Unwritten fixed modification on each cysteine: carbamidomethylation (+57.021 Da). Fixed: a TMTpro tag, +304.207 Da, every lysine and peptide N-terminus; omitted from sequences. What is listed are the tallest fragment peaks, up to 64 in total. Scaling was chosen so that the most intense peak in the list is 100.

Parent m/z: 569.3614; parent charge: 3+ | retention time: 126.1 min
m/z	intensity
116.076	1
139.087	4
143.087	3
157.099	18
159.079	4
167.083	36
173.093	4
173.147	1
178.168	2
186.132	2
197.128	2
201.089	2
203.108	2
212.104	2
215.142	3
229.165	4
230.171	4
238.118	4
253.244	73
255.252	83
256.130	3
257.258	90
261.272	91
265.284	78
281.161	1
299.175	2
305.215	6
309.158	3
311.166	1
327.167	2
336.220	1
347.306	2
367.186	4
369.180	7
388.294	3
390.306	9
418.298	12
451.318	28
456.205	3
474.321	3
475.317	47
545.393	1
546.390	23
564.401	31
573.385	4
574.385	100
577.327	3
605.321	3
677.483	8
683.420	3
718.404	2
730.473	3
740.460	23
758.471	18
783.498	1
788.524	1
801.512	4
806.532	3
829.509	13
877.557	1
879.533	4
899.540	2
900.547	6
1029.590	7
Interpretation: IGVPSAAEIIK
Assignment confidence: 99%
Modifications: only the fixed ones; Formula: C66[13C]14H138N14[15N]4O21; Calculated monoisotopic mass: 1705.0635 Da; Error: -0.7 ppm; Explained intensity: 39%; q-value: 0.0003; Neutral mass: 1705.062 Da
Peak identities: 238.118 -> int PSA-H2O; 256.130 -> int PSA; 305.215 -> tag ion; 327.167 -> int PSAA; 390.306 -> a1; 418.298 -> b1; 451.318 -> y1; 456.205 -> int PSAAE; 475.317 -> b2; 546.390 -> a3; 564.401 -> y2; 574.385 -> b3; 677.483 -> y3; 730.473 -> a5; 740.460 -> b5-H2O; 758.471 -> b5; 788.524 -> y4-H2O; 801.512 -> a6; 806.532 -> y4; 829.509 -> b6; 877.557 -> y5; 900.547 -> b7; 1029.590 -> b8

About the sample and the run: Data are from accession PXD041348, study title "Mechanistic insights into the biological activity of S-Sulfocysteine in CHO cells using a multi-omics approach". The sample under study is from Cricetulus griseus. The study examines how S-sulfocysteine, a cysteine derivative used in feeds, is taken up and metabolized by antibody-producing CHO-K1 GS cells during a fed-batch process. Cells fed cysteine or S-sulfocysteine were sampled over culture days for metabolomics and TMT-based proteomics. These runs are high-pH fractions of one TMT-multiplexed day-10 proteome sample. Experimental condition: run type: fraction series; strain: CHO-K1 GS; material: cells; extract: tryptic peptides, high pH reversed-phase fraction; fraction: fraction 3. Protease for the digest: trypsin. MS used: timsTOF Pro.